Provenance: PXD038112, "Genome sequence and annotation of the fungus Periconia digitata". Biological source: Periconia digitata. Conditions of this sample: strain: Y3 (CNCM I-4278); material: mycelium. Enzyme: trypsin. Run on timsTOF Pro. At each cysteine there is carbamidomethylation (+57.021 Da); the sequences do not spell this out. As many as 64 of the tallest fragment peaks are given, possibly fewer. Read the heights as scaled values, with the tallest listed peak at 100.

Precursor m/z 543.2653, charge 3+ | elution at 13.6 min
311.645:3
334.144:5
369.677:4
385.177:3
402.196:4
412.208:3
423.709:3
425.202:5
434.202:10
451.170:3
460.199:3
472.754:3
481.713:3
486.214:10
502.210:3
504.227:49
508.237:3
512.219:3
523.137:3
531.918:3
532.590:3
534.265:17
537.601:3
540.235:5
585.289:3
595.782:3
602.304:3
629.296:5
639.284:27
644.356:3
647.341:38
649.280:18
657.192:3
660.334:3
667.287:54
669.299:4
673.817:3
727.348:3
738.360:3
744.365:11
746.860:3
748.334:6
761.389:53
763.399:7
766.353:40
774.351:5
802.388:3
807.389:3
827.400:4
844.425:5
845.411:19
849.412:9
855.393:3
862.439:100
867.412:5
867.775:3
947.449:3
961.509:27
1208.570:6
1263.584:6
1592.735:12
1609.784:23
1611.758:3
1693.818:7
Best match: HHQTYVTNLNAAMK (very likely, 90%)
Modifications: none; Monoisotopic mass: 1626.7937 Da; Mass error: -12.0 ppm; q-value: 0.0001; Protein's organism: Periconia digitata
Fragment ions: y5 (534.265) | y6 (647.341) | y7 (761.389) | y8 (862.439) | y9 (961.509) | b4 (504.227) | b5 (667.287) | b5++ (334.144) | b6 (766.353) | b7 (867.412) | b7++ (434.202) | b10 (1208.570) | y7-NH3 (744.365) | y8-H2O (844.425) | y8-NH3 (845.411) | b4-H2O (486.214) | b5-H2O (649.280) | b6-H2O (748.334) | b7-H2O++ (425.202) | b10-H2O++ (595.782) | a6 (738.360)